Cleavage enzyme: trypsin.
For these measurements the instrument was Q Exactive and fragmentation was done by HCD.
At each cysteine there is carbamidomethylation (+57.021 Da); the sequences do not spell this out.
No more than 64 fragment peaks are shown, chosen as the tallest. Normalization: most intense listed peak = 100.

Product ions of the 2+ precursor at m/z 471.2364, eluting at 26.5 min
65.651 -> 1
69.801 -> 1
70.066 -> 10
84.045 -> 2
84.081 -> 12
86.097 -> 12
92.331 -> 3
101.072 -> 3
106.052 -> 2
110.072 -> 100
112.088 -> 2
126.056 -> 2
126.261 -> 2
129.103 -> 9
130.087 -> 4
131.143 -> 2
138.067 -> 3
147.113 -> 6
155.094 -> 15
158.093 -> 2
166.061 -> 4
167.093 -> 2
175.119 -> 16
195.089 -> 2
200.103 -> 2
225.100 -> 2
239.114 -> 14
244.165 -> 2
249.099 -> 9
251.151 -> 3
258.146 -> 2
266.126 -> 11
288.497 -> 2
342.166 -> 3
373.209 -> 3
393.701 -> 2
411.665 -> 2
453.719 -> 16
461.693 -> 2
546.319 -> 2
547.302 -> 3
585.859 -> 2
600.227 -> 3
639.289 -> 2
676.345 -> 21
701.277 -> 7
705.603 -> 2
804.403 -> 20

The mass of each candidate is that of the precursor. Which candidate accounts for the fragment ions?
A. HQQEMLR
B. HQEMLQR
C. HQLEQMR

B
Totals of matched b and y ions: 4 for A, 6 for B and 4 for C.

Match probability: 0.99
Identified fragments: E-H2O immonium 84.045 | L/I immonium 86.097 | Q immonium 101.072 | H immonium 110.072 | R-NH3 immonium 112.088 | y1-NH3+ 158.093 | y1+ 175.119 | b2-NH3+ 249.099 | b2+ 266.126 | y6-H2O++ 393.701 | y4+ 547.302 | b5+ 639.289 | y5+ 676.345 | y6+ 804.403